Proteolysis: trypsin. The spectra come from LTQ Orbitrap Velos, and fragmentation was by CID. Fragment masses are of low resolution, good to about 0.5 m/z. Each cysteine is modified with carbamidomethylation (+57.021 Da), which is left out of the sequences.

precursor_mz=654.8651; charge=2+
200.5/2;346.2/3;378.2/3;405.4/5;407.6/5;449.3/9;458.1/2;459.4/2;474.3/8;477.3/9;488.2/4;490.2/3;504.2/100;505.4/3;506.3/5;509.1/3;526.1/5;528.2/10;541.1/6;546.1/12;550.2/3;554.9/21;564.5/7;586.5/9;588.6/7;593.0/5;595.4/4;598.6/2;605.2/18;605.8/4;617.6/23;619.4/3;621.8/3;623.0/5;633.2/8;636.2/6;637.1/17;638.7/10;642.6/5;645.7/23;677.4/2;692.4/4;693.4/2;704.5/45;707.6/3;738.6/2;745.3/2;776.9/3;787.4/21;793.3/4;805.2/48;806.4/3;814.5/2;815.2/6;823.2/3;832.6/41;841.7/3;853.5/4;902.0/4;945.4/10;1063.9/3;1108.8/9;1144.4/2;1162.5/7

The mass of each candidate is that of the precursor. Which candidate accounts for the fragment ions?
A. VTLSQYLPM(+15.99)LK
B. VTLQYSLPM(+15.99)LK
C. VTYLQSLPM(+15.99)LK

Answer C: VTYLQSLPM(+15.99)LK. Looking at matched b and y ions, we get 10 for A, 11 for B and 14 for C.

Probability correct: 0.99
Peak assignments: 346.2 = b3-H2O; 449.3 = a4; 477.3 = b4; 504.2 = y4; 505.4 = y4 M+1; 554.9 = y9^2+; 605.2 = b5; 617.6 = y5; 645.7 = prec-H2O^2+; 692.4 = b6; 693.4 = b6 M+1; 704.5 = y6; 787.4 = b7-H2O; 805.2 = b7; 814.5 = y7-H2O; 832.6 = y7; 945.4 = y8; 1108.8 = y9; 1144.4 = b10-H2O; 1162.5 = b10